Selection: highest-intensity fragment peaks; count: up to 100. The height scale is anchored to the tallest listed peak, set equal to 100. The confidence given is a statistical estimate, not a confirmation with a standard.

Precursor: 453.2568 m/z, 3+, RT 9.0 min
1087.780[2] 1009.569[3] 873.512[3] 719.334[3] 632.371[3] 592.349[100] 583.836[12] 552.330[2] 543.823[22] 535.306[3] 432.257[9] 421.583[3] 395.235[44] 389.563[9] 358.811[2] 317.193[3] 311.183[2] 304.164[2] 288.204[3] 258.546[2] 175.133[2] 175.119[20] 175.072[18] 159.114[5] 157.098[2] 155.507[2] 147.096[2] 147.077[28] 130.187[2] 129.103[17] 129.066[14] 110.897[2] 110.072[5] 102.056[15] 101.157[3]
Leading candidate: SSPGRIQSLKER
Conf.: 99%
Chemical formula: C56H100N20O19
Explained intensity: 77%
Protein's organism: Homo sapiens
Ion assignments: 102.056 (immonium E); 147.077 (a2); 175.072 (b2); 175.119 (y1); 304.164 (y2); 311.183 (int PGR); 395.235 (y10(3+)); 432.257 (y3); 535.306 (y9-17(2+)); 543.823 (y9(2+)); 583.836 (y10-17(2+)); 592.349 (y10(2+)); 632.371 (y5); 873.512 (y7)

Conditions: Sampled organism(s): Homo sapiens. Conditions of this sample: material: ejaculated spermatozoa. Protein digestion was performed with trypsin. The experiment used HCD for fragmentation.